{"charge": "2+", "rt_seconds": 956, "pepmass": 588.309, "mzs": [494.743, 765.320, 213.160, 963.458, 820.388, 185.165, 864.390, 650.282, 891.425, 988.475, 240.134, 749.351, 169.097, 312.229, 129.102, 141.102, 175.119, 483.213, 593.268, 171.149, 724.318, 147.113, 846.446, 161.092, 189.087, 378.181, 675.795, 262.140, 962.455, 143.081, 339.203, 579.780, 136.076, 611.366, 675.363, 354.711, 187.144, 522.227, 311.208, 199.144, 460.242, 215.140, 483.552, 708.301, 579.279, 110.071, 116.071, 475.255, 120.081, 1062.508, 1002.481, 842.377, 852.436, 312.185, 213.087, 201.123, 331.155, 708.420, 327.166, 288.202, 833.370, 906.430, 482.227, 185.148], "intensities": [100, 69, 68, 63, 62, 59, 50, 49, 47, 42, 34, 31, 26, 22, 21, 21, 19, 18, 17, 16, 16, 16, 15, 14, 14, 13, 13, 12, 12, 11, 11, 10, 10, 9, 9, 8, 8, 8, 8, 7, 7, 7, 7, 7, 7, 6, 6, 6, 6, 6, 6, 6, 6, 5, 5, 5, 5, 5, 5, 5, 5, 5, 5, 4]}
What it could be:
1) IVVVGDSQC[Propionamide]GK [likely, 75%]
2) none of these [unlikely, 25%]
Observed mass: 1174.603 Da
Peak annotations: 765.320: y7, 213.160: b2, 963.458: y9, 185.165: a2, 864.390: y8, 312.229: b3, 129.102: y1-H2O, 593.268: y5, 147.113: y1, 378.181: y3, 708.301: y6, 482.227: y9++

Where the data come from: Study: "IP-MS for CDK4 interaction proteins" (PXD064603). The biological material was derived from Homo sapiens. Enzyme: trypsin. For these measurements the instrument was Orbitrap Fusion Lumos and fragmentation was done by HCD.